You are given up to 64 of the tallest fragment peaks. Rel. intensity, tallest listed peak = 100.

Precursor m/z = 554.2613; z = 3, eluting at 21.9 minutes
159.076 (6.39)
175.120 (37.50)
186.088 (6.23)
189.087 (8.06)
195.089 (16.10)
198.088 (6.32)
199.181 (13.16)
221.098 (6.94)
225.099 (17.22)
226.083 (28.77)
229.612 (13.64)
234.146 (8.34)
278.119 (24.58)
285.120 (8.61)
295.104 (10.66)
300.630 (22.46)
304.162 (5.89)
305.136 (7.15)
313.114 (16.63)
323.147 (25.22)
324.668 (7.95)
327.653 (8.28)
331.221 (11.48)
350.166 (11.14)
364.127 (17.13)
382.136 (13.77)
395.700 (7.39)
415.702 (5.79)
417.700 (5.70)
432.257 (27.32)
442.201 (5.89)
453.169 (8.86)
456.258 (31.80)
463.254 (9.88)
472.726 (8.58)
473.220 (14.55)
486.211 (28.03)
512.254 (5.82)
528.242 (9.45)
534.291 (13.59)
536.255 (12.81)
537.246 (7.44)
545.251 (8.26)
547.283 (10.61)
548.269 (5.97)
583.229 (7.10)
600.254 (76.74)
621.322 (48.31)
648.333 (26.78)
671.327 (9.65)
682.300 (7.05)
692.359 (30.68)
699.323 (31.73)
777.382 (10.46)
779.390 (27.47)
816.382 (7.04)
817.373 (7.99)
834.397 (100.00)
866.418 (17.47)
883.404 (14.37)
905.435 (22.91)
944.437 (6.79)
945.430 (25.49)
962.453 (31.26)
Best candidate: HGQYNVQGETDKER
Match probability: 0.99
Elemental formula: C68H105N23O26 | Monoisotopic mass: 1659.7601 Da | Matched intensity: 53% | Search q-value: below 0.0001
Identified fragments: 175.12: y1, 186.09: internal GQ, 195.09: b2, 300.63: b5^2, 304.16: y2, 305.14: b3-H2O, 323.15: b3, 324.67: y5^2, 350.17: b6^2, 417.70: y7^2, 432.26: y3, 472.73: y8-H2O^2, 473.22: y8-NH3^2, 486.21: b4, 547.28: y4, 583.23: b5-NH3, 600.25: b5, 648.33: y5, 671.33: a6, 682.30: b6-NH3, 699.32: b6, 777.38: y6, 816.38: y7-H2O, 817.37: y7-NH3, 834.40: y7, 944.44: y8-H2O, 945.43: y8-NH3, 962.45: y8

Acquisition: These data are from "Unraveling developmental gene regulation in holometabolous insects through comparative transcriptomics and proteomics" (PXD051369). The analysed material came from Bombyx mori. enzyme=trypsin. The instrument was Orbitrap Exploris 480, and the fragmentation method was HCD.